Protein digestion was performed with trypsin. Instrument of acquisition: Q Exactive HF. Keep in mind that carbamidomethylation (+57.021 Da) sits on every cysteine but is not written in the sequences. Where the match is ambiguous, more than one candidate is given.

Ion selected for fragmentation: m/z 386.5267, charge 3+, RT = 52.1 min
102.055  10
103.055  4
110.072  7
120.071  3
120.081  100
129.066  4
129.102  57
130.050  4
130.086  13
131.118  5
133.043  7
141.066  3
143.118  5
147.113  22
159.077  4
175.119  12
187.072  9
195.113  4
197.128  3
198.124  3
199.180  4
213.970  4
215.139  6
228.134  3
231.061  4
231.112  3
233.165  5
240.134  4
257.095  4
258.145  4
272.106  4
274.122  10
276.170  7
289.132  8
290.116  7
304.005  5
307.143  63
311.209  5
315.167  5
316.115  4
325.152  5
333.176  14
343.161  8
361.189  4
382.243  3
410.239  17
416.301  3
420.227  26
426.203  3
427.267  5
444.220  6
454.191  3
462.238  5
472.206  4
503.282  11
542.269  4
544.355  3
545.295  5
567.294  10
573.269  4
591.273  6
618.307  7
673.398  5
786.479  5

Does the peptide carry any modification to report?
No, nothing to report.

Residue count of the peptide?
Peptide length = 9 residues.

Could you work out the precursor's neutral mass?
1156.558 Da, from (m/z − 1.00728) × 3.

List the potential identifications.
FKGEEFICK, 99%

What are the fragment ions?
y1 147.113
y2 307.143
y3 420.227
y4 567.294
b2 276.170
b4 462.238
b5 591.273
y1-H2O 129.102
y1-NH3 130.086
y2-H2O 289.132
y2-NH3 290.116
b4-H2O 444.220
b5-H2O 573.269
internal GE-CO 159.077
internal GE 187.072
internal IC 274.122
internal KGE 315.167
internal GEE 316.115
imm. E 102.055
imm. F 120.081
imm. C(cam) 133.043

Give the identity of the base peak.
m/z 120.081 is identified as imm. F, representing the immonium ion of phenylalanine.

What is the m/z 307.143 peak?
The ion y2 accounts for m/z 307.143: the last 2 residues (CK), charge 1+.